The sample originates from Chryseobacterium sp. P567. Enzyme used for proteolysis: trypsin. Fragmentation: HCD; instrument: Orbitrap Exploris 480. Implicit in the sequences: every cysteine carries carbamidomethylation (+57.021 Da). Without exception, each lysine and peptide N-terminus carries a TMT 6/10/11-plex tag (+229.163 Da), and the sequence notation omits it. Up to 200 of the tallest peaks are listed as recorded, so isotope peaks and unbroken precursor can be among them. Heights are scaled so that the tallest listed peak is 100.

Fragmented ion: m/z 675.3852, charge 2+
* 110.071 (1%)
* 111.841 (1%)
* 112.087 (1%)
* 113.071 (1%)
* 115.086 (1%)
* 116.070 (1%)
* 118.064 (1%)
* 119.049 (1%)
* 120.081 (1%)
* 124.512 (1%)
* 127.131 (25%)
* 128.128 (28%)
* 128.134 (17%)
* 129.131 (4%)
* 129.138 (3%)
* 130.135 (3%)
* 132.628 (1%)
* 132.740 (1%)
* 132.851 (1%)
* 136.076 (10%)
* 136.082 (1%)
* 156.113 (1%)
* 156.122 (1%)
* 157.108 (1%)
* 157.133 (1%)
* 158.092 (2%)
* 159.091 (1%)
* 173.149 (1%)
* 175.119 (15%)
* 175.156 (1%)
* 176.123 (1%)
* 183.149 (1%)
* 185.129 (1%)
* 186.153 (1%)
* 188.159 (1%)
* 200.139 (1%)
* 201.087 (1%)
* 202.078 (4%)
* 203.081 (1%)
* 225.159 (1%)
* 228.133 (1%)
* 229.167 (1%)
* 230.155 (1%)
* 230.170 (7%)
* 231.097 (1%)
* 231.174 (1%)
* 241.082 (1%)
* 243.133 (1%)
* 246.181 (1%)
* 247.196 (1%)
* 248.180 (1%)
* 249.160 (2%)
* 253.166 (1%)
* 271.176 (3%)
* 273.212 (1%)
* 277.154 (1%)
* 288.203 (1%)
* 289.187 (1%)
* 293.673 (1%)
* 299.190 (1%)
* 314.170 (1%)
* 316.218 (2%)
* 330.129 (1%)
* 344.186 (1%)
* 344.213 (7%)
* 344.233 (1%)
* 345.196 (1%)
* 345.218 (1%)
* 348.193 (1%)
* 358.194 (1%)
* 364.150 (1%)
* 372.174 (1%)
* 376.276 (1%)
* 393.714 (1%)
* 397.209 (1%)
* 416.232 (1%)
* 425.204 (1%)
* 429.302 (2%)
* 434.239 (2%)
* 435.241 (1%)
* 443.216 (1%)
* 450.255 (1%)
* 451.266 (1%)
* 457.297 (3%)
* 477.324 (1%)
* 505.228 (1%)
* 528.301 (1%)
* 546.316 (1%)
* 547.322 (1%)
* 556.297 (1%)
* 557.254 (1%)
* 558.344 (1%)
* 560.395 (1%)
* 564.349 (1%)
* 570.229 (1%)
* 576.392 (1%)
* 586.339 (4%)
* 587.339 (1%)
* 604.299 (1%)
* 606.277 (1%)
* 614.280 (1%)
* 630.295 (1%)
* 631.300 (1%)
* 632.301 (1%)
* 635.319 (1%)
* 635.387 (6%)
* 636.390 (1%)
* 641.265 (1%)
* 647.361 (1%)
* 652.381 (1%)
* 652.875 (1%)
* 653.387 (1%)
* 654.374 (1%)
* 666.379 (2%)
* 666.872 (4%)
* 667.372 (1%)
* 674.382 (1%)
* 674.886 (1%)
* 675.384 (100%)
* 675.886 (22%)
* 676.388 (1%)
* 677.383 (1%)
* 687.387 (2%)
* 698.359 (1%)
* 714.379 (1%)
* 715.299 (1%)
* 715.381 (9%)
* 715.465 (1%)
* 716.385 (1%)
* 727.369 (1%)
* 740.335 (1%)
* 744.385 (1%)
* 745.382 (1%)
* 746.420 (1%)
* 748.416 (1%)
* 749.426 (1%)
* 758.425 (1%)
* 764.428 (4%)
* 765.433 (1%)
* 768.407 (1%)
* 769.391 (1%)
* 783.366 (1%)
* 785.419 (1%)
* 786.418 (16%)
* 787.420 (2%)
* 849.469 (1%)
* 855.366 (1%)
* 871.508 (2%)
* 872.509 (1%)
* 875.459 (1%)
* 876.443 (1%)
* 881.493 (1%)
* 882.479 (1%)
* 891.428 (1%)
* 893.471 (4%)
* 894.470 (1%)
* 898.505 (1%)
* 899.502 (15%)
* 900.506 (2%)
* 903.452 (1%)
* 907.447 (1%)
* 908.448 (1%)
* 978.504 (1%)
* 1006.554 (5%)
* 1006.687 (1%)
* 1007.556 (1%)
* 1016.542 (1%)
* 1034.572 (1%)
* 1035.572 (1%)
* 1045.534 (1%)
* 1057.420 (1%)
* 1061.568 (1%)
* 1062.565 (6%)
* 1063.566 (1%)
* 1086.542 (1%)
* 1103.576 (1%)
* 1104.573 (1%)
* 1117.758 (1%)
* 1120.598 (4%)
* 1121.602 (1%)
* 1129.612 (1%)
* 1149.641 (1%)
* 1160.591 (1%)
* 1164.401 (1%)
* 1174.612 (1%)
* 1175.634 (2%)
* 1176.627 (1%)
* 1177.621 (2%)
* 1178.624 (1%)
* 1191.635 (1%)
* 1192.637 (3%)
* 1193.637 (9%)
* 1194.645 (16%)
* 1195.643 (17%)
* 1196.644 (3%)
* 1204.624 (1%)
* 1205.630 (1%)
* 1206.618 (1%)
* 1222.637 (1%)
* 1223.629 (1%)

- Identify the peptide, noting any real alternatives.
  NIEEALYLR - very high, 99%

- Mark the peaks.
  y1 = 175.119, y2 = 288.203, y3 = 451.266, y4 = 564.349, y5 = 635.387, y6 = 764.428, y7 = 893.471, y8 = 1006.554, b1 = 344.213, b2 = 457.297, b3 = 586.339, b4 = 715.381, b5 = 786.418, b6 = 899.502, b7 = 1062.565, y1-H2O = 157.108, y1-NH3 = 158.092, y2-NH3 = 271.176, y3-NH3 = 434.239, y4-NH3 = 547.322, y6-H2O = 746.420, y7-H2O = 875.459, y7-NH3 = 876.443, b4-NH3 = 698.359, b5-H2O = 768.407, b5-NH3 = 769.391, b6-H2O = 881.493, b6-NH3 = 882.479, b7-NH3 = 1045.534, a1 = 316.218, a2 = 429.302, a3 = 558.344, a4 = 687.387, a5 = 758.425, a6 = 871.508, a7 = 1034.572, prec-H2O++ = 666.379, prec-NH3++ = 666.872, prec++ = 675.384, int. AL-CO = 157.133, int. AL = 185.129, int. EA = 201.087, int. IE = 243.133, int. LY-CO = 249.160, int. LY = 277.154, int. EAL = 314.170, int. EEA = 330.129, int. ALY = 348.193, int. IEE = 372.174, int. IEEA = 443.216, imm. R-NH3 = 112.087, imm. Y = 136.076, tag ion = 230.170, reporter ion = 127.131, reporter ion = 128.128, reporter ion = 128.134, reporter ion = 129.131, reporter ion = 129.138, reporter ion = 130.135, y1 iso1 = 176.123, tag ion iso1 = 231.174, b1 iso1 = 345.218, y3-NH3 iso1 = 435.241, b3 iso1 = 587.339, y5 iso1 = 636.390, prec-NH3++ iso1 = 667.372, prec++ iso1 = 675.886, prec++ iso2 = 676.388, b4 iso1 = 716.385, y6 iso1 = 765.433, b5 iso1 = 787.420, a6 iso1 = 872.509, y7 iso1 = 894.470, b6 iso1 = 900.506, y8 iso1 = 1007.556, a7 iso1 = 1035.572, b7 iso1 = 1063.566

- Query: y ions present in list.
  y1, y2, y3, y4, y5, y6, y7 and y8.

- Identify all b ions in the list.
  b1, b2, b3, b4, b5, b6 and b7.